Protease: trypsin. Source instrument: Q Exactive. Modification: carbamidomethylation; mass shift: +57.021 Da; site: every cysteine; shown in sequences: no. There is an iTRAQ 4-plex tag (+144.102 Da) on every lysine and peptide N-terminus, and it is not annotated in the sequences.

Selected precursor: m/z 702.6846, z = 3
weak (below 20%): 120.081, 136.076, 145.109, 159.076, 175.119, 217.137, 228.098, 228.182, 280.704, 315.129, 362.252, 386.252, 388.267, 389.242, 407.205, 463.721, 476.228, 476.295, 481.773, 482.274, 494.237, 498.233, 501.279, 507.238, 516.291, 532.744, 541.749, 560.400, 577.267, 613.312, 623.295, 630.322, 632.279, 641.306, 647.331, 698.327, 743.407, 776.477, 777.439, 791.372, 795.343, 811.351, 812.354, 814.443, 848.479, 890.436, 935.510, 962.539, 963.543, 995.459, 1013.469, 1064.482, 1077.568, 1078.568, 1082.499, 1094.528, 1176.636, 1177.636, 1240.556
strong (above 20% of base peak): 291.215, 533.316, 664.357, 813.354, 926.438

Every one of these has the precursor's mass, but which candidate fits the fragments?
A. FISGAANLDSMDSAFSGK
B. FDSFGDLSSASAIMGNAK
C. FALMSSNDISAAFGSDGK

B = FDSFGDLSSASAIMGNAK. In terms of matched b and y ions, the counts are 1 for A, 15 for B and 2 for C.

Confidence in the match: 0.99
Peak assignments:
| m/z | ion |
|---|---|
| 813.354 | b6 |
| 533.316 | y4 |
| 664.357 | y5 |
| 291.215 | y1 |
| 926.438 | b7 |
| 362.252 | y2 |
| 777.439 | y6 |
| 995.459 | b8-H2O |
| 120.081 | F immonium |
| 1013.469 | b8 |
| 476.295 | y3 |
| 145.109 | whole tag |
| 698.327 | b5 |
| 641.306 | b4 |
| 848.479 | y7 |
| 935.510 | y8 |
| 494.237 | b3 |
| 623.295 | b4-H2O |
| 407.205 | b2 |
| 1240.556 | b11-H2O |
| 1082.499 | b9-H2O |
| 795.343 | b6-H2O |
| 516.291 | y4-NH3 |
| 613.312 | a4 |
| 159.076 | internal SA |
| 476.228 | b3-H2O |
| 647.331 | y5-NH3 |